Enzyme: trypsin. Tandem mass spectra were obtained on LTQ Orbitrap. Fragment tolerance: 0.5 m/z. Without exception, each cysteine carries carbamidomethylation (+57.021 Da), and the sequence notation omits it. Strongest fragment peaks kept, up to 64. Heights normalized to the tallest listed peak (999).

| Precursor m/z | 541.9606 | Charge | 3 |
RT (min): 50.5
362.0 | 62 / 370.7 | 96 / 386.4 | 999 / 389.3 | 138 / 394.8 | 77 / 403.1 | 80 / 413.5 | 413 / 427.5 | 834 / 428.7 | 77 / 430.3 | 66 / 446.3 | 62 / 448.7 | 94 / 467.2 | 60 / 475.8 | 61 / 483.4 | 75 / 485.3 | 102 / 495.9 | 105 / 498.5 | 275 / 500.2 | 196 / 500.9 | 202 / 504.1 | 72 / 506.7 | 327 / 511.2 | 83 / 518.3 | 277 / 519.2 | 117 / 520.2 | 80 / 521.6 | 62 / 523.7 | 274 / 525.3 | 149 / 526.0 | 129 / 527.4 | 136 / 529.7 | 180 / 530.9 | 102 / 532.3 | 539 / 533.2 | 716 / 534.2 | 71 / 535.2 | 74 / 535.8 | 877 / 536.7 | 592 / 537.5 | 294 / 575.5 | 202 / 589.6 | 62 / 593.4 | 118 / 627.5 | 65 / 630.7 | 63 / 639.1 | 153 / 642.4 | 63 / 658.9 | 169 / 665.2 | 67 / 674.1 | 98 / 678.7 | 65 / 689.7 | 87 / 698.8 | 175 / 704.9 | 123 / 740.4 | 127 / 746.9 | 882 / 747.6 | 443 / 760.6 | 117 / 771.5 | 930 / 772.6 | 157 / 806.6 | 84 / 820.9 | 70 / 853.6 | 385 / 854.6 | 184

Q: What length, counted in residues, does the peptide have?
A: It contains 14 residues.

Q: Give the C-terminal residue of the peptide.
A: Lysine, i.e. K.

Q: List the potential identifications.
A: MPNLHFLPVNISNK, probability 98%

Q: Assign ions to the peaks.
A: b6^2 370.7, y7^2 386.4, b7^2 427.5, b8^2 475.8, b9^2 525.3, y5 575.5, b5 593.4, b11^2 639.1, y12^2 698.8, b6 740.4, y13^2 746.9, y7 771.5, y7 isotope 772.6, b7 853.6, b7 isotope 854.6

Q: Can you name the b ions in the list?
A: b5, b6, b7, b8, b9 and b11.